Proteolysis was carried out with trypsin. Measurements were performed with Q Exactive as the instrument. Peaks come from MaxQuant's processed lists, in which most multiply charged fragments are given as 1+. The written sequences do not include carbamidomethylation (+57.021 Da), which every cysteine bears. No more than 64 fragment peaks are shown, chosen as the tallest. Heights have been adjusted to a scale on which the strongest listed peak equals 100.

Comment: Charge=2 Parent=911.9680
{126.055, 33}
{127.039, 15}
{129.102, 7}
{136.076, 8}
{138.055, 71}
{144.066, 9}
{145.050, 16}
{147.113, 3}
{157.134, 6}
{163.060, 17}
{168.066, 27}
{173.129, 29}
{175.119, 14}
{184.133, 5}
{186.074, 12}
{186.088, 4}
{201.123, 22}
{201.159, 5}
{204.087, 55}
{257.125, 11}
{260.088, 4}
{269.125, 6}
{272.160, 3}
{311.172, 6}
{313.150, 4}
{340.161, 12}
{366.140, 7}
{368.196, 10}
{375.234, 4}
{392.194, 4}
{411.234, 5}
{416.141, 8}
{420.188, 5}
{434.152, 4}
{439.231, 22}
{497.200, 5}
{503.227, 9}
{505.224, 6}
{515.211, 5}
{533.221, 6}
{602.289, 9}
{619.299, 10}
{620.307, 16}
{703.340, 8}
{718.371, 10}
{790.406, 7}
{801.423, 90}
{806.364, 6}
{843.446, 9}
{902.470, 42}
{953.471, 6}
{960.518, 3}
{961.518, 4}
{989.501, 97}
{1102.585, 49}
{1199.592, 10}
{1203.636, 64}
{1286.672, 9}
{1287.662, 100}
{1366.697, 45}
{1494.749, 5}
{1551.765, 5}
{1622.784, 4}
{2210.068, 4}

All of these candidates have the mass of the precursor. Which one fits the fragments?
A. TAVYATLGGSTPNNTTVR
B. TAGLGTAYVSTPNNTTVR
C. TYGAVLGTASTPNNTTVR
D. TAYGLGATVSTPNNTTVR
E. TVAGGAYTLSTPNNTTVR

E, sequence TVAGGAYTLSTPNNTTVR.

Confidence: 99%
Fragment annotation:
136.08  imm(Y)
173.13  a2
175.12  y1
186.09  int(AGG)
201.12  b2
257.13  int(AGGA)
272.16  b3
311.17  b4-18
313.15  int(TPN)
368.20  b5-18
375.23  y3
439.23  b6-18
602.29  b7-18
620.31  b7
703.34  b8-18
801.42  y7
902.47  y8
989.50  y9
1102.59  y10
1203.64  y11
1366.70  y12
1494.75  y14
1551.77  y15